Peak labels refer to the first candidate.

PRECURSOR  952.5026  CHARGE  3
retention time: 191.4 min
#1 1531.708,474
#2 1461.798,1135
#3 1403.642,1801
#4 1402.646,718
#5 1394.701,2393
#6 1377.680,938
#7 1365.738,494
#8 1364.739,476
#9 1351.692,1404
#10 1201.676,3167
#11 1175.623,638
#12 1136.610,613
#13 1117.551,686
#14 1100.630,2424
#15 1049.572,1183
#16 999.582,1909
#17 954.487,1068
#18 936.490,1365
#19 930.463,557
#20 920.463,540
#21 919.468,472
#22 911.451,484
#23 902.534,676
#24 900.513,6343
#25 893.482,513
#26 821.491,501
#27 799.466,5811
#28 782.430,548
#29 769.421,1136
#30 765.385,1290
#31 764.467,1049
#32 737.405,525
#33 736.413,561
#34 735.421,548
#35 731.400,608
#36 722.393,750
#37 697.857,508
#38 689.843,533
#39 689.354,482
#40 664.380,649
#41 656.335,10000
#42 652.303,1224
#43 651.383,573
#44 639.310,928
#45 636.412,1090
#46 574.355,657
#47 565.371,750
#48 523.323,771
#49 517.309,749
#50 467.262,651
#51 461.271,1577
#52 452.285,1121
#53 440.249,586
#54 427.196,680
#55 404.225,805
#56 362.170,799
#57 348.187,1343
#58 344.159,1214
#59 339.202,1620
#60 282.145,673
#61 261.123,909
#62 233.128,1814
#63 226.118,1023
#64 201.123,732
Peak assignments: y3 = 348.187, y4 = 461.271, y5 = 574.355, y7 = 799.466, y8 = 900.513, y9 = 999.582, y10 = 1100.630, y11 = 1201.676, y12 = 1364.739, y13 = 1461.798, y13²⁺ = 731.400, b6 = 652.303, b7 = 765.385, b8 = 936.490, b9 = 1049.572, b10 = 1136.610, b13 = 1394.701, b13²⁺ = 697.857, y13-H2O²⁺ = 722.393, b8-NH3 = 919.468, b11-H2O = 1175.623, b13-NH3 = 1377.680, int(LS) = 201.123, int(PQ) = 226.118, int(PY-CO) = 233.128, int(PY) = 261.123, int(PQI) = 339.202, int(PYT-H2O) = 344.159, int(PYT) = 362.170, int(TPQI) = 440.249, int(PQII) = 452.285, b8-NH3 iso1 = 920.463, y12 iso1 = 1365.738
Proposed peptides:
#1 IAESNHIK[Carbamyl]LSGSNPYTTVTPQIINSK (75%)
#2 [Carbamyl]-IAESNHIKLSGSNPYTTVTPQIINSK (20%)

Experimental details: The sample material stems from Homo sapiens. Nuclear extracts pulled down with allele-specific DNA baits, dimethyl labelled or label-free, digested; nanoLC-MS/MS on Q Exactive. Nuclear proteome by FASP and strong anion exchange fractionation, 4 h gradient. Sample details: strain: LoVo. Proteolysis was carried out with trypsin. The fragmentation method was HCD.